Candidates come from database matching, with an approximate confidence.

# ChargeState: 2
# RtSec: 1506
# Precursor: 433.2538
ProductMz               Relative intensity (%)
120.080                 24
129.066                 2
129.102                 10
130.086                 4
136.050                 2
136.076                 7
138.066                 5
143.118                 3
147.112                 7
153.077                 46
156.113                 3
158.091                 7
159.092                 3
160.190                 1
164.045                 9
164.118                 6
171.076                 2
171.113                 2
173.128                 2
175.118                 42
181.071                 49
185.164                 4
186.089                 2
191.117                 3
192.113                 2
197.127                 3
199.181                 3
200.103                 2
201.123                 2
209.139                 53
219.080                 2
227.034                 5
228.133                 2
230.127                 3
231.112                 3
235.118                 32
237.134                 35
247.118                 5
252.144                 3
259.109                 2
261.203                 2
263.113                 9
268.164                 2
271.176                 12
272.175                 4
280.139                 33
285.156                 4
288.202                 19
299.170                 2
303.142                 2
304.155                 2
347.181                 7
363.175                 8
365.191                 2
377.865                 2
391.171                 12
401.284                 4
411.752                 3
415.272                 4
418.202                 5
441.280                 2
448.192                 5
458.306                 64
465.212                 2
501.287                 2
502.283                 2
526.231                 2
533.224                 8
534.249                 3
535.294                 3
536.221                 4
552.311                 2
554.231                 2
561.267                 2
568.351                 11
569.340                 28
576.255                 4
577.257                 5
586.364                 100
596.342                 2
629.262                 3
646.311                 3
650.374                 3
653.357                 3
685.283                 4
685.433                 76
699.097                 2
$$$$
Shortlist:
  [Carbamyl]-HVQGILR | fairly high, 90%
Molecular formula: C37H64N14O10
Calculated mass: 864.4930 Da
Precursor error: +0.1 ppm
Bonds covered: 6 of 6
Peak annotations: 143.118 -> int. GI-CO; 153.077 -> a1; 158.091 -> y1-NH3; 171.113 -> int. GI; 175.118 -> y1; 181.071 -> b1; 228.133 -> int. VQ; 252.144 -> a2; 271.176 -> y2-NH3; 280.139 -> b2; 285.156 -> int. VQG; 288.202 -> y2; 299.170 -> int. QGI; 391.171 -> b3-NH3; 401.284 -> y3; 441.280 -> y4-NH3; 448.192 -> b4-NH3; 458.306 -> y4; 569.340 -> y5-NH3; 586.364 -> y5; 685.433 -> y6

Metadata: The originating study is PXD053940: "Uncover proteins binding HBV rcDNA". The biological material was derived from Homo sapiens. Sample conditions: strain: HepG2-NTCP-K7; material: cell extract; time: 5 min; extract: streptavidin bead pull-down, urea elution. Protease used: trypsin. Run on Orbitrap Exploris 480, fragmented with HCD.